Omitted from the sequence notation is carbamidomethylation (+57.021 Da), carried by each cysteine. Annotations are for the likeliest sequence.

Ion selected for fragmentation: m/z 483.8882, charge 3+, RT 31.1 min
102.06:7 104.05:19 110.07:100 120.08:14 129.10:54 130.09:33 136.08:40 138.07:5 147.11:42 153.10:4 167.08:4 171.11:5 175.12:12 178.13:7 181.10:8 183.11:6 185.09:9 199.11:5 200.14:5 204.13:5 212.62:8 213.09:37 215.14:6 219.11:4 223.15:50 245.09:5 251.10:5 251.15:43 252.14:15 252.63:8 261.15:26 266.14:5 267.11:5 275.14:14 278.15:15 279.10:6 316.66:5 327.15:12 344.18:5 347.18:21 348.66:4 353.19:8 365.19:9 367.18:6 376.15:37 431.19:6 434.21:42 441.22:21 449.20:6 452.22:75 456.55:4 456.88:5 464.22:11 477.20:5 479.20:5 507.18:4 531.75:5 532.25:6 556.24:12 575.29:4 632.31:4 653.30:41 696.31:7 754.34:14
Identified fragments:
immonium H	110.07
b4	452.22
y1-H2O	129.10
a2	223.15
b2	251.15
b4-H2O	434.21
y1	147.11
y5	653.30
immonium Y	136.08
int. PD	213.09
int. PDY	376.15
y1-NH3	130.09
y3	441.22
b3-H2O	347.18
immonium M	104.05
y2	278.15
b5^2+	275.14
y6	754.34
y4	556.24
y5^2+	327.15
int. SP	185.09
b3	365.19
int. TP-H2O	181.10
b6	696.31
b5-NH3	532.25
int. DY	279.10
int. PM(+15.99)	245.09
int. TP	199.11
b5-H2O^2+	266.14
int. DY-CO	251.10
int. TPDY	477.20
int. TP-CO	171.11
b6^2+	348.66
b6-CH4SO	632.31
int. SP-H2O	167.08
Peptide: HINSPM(+15.99)TPDYMK
Estimated confidence: 99%
Runners-up: none
PTMs: oxidation on M6 | Molecular formula: C62H96N16O20S2 | Calculated monoisotopic mass: 1448.6428 Da | Intensity explained: 79% | Cleavages seen: 10 of 11 | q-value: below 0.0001 | Protein match: Glyceraldehyde-3-phosphate dehydrogenase (PANT1444_LOCUS10262, A0A7S0EMD8) | Location: 54-65 | Species: Phaeocystis antarctica | Residues whose order the peaks leave open: H1-I2

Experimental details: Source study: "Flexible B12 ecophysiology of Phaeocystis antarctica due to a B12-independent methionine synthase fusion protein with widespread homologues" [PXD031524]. The sample derives from Phaeocystis antarctica. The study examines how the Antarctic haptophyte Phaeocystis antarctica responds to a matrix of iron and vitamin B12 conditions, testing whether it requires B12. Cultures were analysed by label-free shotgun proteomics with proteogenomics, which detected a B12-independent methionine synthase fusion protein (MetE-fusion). Digestion protease: trypsin. These spectra were measured on Q Exactive.